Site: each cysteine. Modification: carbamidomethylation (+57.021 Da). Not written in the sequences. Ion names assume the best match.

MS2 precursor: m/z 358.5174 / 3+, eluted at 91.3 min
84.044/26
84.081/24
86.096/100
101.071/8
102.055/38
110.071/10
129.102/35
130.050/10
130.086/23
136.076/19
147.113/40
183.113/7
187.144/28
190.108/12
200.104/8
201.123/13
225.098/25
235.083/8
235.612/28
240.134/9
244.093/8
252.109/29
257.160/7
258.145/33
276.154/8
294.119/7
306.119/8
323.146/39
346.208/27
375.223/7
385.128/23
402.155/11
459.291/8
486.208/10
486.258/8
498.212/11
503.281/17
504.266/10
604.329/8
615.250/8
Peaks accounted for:
- 84.044: Imm-E-H2O
- 84.081: Imm-K-NH3
- 86.096: Imm-L/I
- 101.071: Imm-Q
- 102.055: Imm-E
- 110.071: Imm-H
- 129.102: y_1-H2O
- 130.086: y_1-NH3
- 136.076: Imm-Y
- 147.113: y_1
- 200.104: int. AQ
- 235.083: b_2-NH3
- 252.109: b_2
- 257.160: y_2-H2O
- 258.145: y_2-NH3
- 306.119: b_3-NH3
- 323.146: b_3
- 346.208: y_3
- 459.291: y_4
- 486.208: b_4
- 615.250: b_5
Candidate peptides:
  NHAYEIAQK 99%
Mods: none; Theoretical neutral mass: 1072.5302 Da; Precursor mass error: +0.2 ppm; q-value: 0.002; Organism: Helicobacter pylori; Measured neutral mass: 1072.530 Da; Order not fixed by the main ion series: N1-H2, A7-Q8

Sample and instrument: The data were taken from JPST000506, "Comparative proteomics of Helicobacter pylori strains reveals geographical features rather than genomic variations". Sample details: organism: Helicobacter pylori. The sample was digested using trypsin.